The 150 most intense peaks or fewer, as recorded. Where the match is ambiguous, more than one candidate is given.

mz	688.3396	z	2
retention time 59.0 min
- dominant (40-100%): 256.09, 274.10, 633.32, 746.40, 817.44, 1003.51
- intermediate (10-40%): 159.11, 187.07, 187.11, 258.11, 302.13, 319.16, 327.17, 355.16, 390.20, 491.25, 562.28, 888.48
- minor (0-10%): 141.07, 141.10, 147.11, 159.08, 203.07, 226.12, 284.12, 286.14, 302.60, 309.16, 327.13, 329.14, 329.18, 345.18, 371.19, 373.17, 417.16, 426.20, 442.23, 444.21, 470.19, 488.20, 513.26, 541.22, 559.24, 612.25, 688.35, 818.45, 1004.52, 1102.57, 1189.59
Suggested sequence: ADSVDAALAATAGDK
How sure: 0.99
Calculated monoisotopic mass: 1374.6627 Da
Share of listed intensity explained: 87%
Backbone bonds with an ion: 12 of 14
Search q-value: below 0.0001
Neutral mass: 1374.665 Da
Residues whose order the peaks leave open: A1-D2, G13-D14
Peak assignments: 147.11 [y1]; 159.08 [a2]; 159.11 [int. SV-CO]; 187.07 [b2]; 187.11 [int. SV]; 203.07 [int. DS]; 256.09 [b3-H2O]; 258.11 [int. DAA]; 274.10 [b3]; 286.14 [int. VDA]; 302.13 [y3-NH3]; 319.16 [y3]; 345.18 [a4]; 355.16 [b4-H2O]; 371.19 [int. DAAL]; 373.17 [b4]; 390.20 [y4]; 417.16 [int. DSVD]; 470.19 [b5-H2O]; 488.20 [b5]; 491.25 [y5]; 541.22 [b6-H2O]; 559.24 [b6]; 562.28 [y6]; 633.32 [y7]; 746.40 [y8]; 817.44 [y9]; 888.48 [y10]; 1003.51 [y11]; 1004.52 [y11 isotope]; 1102.57 [y12]

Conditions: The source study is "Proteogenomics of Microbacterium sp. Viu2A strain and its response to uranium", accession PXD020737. Organism of origin: Microbacterium sp. The sample: strain: Viu2A. The proteins underwent trypsin digestion. Instrument for these spectra: Q Exactive HF.